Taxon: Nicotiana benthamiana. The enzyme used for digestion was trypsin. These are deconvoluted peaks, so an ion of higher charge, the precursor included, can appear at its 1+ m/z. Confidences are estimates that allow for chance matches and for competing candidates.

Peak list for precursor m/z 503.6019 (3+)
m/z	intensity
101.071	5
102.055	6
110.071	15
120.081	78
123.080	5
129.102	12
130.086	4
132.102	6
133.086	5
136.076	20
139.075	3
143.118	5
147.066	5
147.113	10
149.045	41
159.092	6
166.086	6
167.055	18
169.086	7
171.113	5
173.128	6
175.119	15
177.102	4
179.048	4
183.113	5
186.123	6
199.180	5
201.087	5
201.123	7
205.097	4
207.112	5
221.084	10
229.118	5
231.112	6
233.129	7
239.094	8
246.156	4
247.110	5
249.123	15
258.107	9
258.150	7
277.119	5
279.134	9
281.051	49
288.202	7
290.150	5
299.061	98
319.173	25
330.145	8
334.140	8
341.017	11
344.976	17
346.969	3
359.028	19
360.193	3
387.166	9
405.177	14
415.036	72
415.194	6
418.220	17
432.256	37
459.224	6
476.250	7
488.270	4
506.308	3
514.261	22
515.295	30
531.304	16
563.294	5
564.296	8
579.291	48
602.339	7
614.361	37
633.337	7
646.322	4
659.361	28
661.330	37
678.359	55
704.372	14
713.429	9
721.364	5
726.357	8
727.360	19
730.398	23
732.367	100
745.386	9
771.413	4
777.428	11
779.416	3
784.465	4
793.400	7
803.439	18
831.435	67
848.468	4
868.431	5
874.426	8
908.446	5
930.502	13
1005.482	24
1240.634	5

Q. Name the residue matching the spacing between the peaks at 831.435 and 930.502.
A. The observed gap, 99.067, agrees with the residue mass of valine (V), 99.068.

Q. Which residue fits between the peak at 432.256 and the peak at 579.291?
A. gap=147.035; residue=methionine (M) with oxidation; residue mass=147.035

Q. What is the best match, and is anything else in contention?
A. REEVFAVVM[Oxidation]IGSR (almost certain, 99%)

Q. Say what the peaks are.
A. [(175.119, "y1"), (319.173, "y3"), (432.256, "y4"), (579.291, "y5"), (290.150, "y5 2+"), (678.359, "y6"), (777.428, "y7"), (848.468, "y8"), (415.194, "b3"), (514.261, "b4"), (661.330, "b5"), (732.367, "b6"), (831.435, "b7"), (930.502, "b8"), (515.295, "y5-CH4SO"), (258.150, "y5-CH4SO 2+"), (614.361, "y6-CH4SO"), (713.429, "y7-CH4SO"), (784.465, "y8-CH4SO"), (249.123, "b4-NH3 2+"), (633.337, "a5"), (704.372, "a6"), (803.439, "a7"), (360.193, "internal VM[Oxidation]I"), (405.177, "internal M[Oxidation]IGS"), (102.055, "Imm-E"), (120.081, "Imm-F")]

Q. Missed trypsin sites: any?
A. 1: after R1.

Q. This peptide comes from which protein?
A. 50S ribosomal protein L21, chloroplastic (LOC104234248, A0A1U7X1R7, Nicotiana sylvestris), residues 92 to 104.

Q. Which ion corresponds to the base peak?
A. Peak m/z 732.367 -> b6: the first 6 residues (REEVFA), charge 1+.

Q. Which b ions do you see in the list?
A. b3, b4, b5, b6, b7 and b8.